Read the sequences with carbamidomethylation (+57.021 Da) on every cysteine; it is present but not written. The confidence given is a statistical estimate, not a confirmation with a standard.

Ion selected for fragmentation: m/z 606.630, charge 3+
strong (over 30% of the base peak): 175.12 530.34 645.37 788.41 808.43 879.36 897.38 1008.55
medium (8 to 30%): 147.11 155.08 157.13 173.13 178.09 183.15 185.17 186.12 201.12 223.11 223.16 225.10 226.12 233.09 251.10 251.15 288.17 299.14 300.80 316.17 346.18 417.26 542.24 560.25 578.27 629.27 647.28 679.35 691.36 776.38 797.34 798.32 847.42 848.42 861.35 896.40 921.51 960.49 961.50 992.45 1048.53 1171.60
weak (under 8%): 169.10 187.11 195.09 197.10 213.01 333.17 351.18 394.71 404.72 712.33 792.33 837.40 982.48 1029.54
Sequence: HSYTASYSIYDLNKR
Confidence: very strong
Mods: none | Chemical formula: C81H120N22O26 | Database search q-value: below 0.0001 | Protein: Dipeptidyl peptidase 4 (Dpp4, P14740) | Protein positions: 124-138 | Neutral mass: 1816.868 Da | Residues the ladder does not order: H1-S2, Y3-A5, N13-K14
Ion assignments:
m/z 173.13: internal-SI-28
m/z 175.12: y1
m/z 197.10: a2
m/z 201.12: internal-SI
m/z 223.11: internal-SY-28
m/z 225.10: b2
m/z 233.09: internal-SY-18
m/z 251.10: internal-SY
m/z 404.72: y6(2+)
m/z 417.26: y3
m/z 530.34: y4
m/z 542.24: b5-18
m/z 560.25: b5
m/z 629.27: b6-18
m/z 645.37: y5
m/z 647.28: b6
m/z 792.33: b7-18
m/z 808.43: y6
m/z 879.36: b8-18
m/z 897.38: b8
m/z 921.51: y7
m/z 992.45: b9-18
m/z 1008.55: y8
m/z 1171.60: y9

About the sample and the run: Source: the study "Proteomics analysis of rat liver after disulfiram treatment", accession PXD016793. Material from Rattus norvegicus was analysed. Proteins were proteolysed with trypsin. The spectra come from Q Exactive, and fragmentation was by HCD.